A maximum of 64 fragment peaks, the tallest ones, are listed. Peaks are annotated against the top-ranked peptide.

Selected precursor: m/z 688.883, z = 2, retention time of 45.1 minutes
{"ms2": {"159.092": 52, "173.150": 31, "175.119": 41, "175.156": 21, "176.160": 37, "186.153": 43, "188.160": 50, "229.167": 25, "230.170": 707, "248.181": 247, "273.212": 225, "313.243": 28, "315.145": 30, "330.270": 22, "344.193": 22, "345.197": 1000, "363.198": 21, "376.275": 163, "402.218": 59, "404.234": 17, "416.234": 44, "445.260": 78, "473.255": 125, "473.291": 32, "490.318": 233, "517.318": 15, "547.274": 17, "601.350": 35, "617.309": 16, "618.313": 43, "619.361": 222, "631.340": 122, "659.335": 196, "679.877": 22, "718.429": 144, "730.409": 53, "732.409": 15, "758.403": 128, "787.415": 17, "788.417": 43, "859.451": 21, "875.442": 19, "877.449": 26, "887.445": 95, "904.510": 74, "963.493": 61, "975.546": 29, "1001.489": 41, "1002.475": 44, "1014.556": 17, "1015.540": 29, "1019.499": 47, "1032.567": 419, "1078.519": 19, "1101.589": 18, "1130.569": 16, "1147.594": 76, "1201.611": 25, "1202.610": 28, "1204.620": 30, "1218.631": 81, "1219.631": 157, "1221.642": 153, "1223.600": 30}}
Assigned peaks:
376.275: y1
490.318: y2
619.361: y3
718.429: y4
904.510: y5
975.546: y6
1032.567: y7
345.197: b1
402.218: b2
473.255: b3
659.335: b4
758.403: b5
887.445: b6
1001.489: b7
473.291: y2-NH3
601.350: y3-H2O
1014.556: y7-H2O
1015.540: y7-NH3
445.260: a3
631.340: a4
730.409: a5
859.451: a6
679.877: precursor-H2O++
315.145: internal GAW
159.092: imm. W
230.170: tag ion
Putative peptide: [TMT6plex]-DGAWVENK[TMT6plex], probability 99%
Cleavages seen: 7 of 7
From protein: BcDNA.GH08860 (Tps1, Q9Y119)
Location: 636-643
Organism: Drosophila melanogaster

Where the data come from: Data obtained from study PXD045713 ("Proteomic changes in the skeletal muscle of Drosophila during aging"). The specimen is from Drosophila melanogaster. Experimental condition: run type: fraction series; strain: w1118; material: thorax (skeletal muscle), male; mixed conditions: age 1 week and 8 weeks; fraction: 10. Proteolysis: trypsin. Instrument and fragmentation method: Orbitrap Fusion, HCD.